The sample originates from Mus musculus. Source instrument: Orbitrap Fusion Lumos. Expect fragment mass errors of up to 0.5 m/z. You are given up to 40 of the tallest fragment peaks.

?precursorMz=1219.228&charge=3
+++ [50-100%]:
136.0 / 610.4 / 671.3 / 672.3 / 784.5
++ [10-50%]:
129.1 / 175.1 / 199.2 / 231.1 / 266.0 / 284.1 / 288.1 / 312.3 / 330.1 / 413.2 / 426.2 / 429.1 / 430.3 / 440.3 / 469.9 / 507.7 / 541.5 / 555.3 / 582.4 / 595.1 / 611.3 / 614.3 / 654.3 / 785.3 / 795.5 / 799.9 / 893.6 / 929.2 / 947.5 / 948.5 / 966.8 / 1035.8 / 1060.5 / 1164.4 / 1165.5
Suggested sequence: no confident match